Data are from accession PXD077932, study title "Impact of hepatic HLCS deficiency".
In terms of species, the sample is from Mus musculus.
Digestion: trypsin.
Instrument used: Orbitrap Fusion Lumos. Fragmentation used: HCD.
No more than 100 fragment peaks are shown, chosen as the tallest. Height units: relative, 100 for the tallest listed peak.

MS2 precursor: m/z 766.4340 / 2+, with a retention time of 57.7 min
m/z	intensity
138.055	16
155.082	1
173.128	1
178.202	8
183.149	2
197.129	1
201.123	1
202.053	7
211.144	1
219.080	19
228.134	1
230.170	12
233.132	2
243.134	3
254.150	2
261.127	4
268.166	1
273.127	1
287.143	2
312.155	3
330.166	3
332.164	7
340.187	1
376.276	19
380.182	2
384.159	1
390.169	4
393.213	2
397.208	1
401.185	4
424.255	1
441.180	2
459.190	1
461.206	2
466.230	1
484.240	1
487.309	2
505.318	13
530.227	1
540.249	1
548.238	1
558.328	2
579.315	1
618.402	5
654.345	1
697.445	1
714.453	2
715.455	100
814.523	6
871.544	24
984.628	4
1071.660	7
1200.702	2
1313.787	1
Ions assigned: [(376.276, "y1 +K[TMT6plex]"), (505.318, "y2 +E"), (618.402, "y3 +L"), (715.455, "y4 +P"), (814.523, "y5 +V"), (871.544, "y6 +G"), (984.628, "y7 +I"), (1071.660, "y8 +S"), (1200.702, "y9 +E"), (1313.787, "y10 +L"), (219.080, "b2 +AM[Oxidation]"), (332.164, "b3 +L"), (461.206, "b4 +E"), (548.238, "b5 +S"), (487.309, "y2-18"), (697.445, "y4-18"), (155.082, "b2-64"), (268.166, "b3-64"), (397.208, "b4-64"), (484.240, "b5-64"), (530.227, "b5-18"), (654.345, "b7-64"), (173.128, "internal-SI-28"), (183.149, "internal-PL-28"), (197.129, "internal-VP"), (201.123, "internal-SI"), (211.144, "internal-PL"), (233.132, "internal-M[Oxidation]L-28"), (243.134, "internal-LE"), (254.150, "internal-GVP"), (261.127, "internal-M[Oxidation]L"), (312.155, "internal-LES-18"), (330.166, "internal-LES"), (340.187, "internal-PLE"), (390.169, "internal-M[Oxidation]LE"), (230.170, "whole tag")]
Best match: AM[Oxidation]LESIGVPLEK[TMT6plex]
Conf.: near certain
Modified residues: oxidation on M2 and a TMT 6/10/11-plex tag on K12
Explained intensity: 82%
Protein's organism: Mus musculus
Observed mass: 1530.853 Da
Order not fixed by the main ion series: A1-M2